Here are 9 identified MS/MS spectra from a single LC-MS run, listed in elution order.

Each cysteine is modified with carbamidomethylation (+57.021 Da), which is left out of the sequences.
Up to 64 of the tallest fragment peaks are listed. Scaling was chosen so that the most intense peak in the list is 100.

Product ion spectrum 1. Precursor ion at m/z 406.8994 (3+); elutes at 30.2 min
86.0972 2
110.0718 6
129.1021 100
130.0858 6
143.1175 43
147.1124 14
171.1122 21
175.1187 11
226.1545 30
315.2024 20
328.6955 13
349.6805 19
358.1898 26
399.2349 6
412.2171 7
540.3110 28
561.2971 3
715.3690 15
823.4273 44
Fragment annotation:
147.1124 y1+ +K
315.2024 y3+ +PA
540.3110 y5+ +PQ
823.4273 y8+ +PAD
412.2171 y8++
171.1122 b2+ +VA
129.1021 y1-H2O+
130.0858 y1-NH3+
143.1175 a2+
226.1545 PK internal
Match: VAPKPADPQPAK, probability 0.90

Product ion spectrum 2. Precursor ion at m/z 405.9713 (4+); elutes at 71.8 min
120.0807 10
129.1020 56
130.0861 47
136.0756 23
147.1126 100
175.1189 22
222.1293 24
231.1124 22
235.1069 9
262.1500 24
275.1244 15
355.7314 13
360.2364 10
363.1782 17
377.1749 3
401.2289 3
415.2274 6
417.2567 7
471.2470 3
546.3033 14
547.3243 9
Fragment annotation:
175.1189 y1+ +R
360.2364 y3+ +GK
417.2567 y4+ +G
546.3033 y5+ +E
275.1244 b2+ +HH
471.2470 b4+ +PV
136.0756 Y immonium
Match: HHPVISQYLEGGKR, probability 0.90

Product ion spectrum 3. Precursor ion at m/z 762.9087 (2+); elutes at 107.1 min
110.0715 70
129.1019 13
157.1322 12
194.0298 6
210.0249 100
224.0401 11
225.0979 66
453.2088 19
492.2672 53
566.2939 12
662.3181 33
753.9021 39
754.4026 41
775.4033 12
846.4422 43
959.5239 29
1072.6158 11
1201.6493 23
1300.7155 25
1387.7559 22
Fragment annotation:
662.3181 y7+
775.4033 y8+ +I
846.4422 y9+ +A
959.5239 y10+ +I
1072.6158 y11+ +L
1201.6493 y12+ +E
1300.7155 y13+ +V
1387.7559 y14+ +S
225.0979 b2+ +HS
453.2088 b4+ +VE
566.2939 b5+ +L
753.9021 p-H2O++
754.4026 p-NH3++
110.0715 H immonium
Match: HSVELIAIGNGTASR, probability 0.99

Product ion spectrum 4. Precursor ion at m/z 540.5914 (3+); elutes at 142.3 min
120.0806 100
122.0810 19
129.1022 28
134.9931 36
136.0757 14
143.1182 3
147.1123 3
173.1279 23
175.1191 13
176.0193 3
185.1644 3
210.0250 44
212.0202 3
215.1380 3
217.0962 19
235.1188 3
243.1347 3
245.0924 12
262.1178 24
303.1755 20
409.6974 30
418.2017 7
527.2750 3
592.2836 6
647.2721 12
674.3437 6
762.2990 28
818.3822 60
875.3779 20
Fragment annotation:
175.1191 y1+ +R
303.1755 y3+ +GA
418.2017 y4+ +D
647.2721 y6+ +ND
762.2990 y7+ +D
875.3779 y8+ +L
243.1347 b2+ +IE
527.2750 b5+ +AVN
674.3437 b6+ +F
215.1380 a2+
120.0806 F immonium
Match: IEAVNFALDNDDGAR, probability 0.99

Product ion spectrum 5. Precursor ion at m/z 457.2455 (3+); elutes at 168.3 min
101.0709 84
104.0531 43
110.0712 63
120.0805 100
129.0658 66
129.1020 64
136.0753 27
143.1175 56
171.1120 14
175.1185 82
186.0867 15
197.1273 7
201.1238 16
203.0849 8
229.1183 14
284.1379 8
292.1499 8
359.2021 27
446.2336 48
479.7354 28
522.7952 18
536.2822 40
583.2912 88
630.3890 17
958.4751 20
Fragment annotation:
175.1185 y1+ +R
359.2021 y3+ +PS
446.2336 y4+ +S
583.2912 y5+ +H
292.1499 y5++
958.4751 y8+ +DFI
479.7354 y8++
536.2822 y9++ +L
129.0658 b2+ +GA
186.0867 b3+ +G
101.0709 a2+
143.1175 GL-CO internal
171.1120 GL internal
201.1238 LD-CO internal
229.1183 LD internal
110.0712 H immonium
120.0805 F immonium
Match: GAGLLDFIHSPSR, probability 0.99

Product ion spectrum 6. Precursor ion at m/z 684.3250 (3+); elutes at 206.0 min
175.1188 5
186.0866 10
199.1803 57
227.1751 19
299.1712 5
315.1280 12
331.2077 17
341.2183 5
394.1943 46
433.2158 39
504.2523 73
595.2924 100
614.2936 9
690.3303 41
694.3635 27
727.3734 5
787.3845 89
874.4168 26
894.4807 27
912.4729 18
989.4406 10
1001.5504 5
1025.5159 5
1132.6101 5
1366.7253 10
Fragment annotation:
175.1188 y1+ +R
433.2158 y4+ +GNS
504.2523 y5+ +A
690.3303 y6+ +W
787.3845 y7+ +P
394.1943 y7++
874.4168 y8+ +S
989.4406 y9+ +D
315.1280 b3+ +ADQ
614.2936 b5+ +WL
727.3734 b6+ +L
199.1803 LL-CO internal
227.1751 LL internal
Match: ADQWLLYATDSPWAGNSR, probability 0.99

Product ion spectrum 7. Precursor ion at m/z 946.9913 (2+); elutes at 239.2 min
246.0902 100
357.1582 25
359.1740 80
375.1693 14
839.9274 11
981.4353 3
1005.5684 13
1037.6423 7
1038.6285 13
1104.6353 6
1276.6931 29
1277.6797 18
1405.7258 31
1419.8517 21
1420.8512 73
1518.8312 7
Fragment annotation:
1005.5684 y8+
1104.6353 y9+ +V
1276.6931 y11+ +GD
1405.7258 y12+ +E
1518.8312 y13+ +I
839.9274 y14++ +C
375.1693 b3+ +LTC
357.1582 b3-H2O+
Match: LTCIEGDVFEALRELK, probability 0.90

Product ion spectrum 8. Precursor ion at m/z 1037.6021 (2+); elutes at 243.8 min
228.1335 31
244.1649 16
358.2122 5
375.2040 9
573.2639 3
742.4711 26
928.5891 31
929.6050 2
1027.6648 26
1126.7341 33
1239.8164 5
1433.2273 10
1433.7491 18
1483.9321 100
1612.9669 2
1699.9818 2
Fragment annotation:
928.5891 y8+
1027.6648 y9+ +V
1126.7341 y10+ +V
1239.8164 y11+ +I
1483.9321 y13+ +PF
742.4711 y13++
1612.9669 y14+ +E
1699.9818 y15+ +S
228.1335 b2+ +LN
375.2040 b3+ +F
573.2639 b5-H2O+
358.2122 PFI internal
Match: LNFSEPFIVVGQTLLIRK, probability 0.90

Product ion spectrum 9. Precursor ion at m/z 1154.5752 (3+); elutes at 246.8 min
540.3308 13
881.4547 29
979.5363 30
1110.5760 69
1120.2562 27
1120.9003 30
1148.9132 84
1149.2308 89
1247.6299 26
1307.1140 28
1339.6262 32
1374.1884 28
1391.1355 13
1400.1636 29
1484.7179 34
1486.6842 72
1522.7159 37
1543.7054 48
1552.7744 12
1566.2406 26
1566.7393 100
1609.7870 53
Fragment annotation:
979.5363 y9+
1110.5760 y10+ +M
1247.6299 y11+ +H
1609.7870 y14+ +SFQ
540.3308 b5+
881.4547 b8+ +PED
1339.6262 b12+
1486.6842 b13+ +F
1543.7054 b14+ +G
1484.7179 b27++
1566.2406 b28++ +Y
1391.1355 b25-NH3++
1148.9132 p-NH3+++
Match: IRVGNPEDENTNFGPLVSFQHMESVLGYIAK, probability 0.90

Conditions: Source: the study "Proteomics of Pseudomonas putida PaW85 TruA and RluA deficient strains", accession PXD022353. The sample was sourced from Pseudomonas putida KT2440. Proteolytic enzyme: trypsin. What were the spectra measured on? LTQ Orbitrap XL.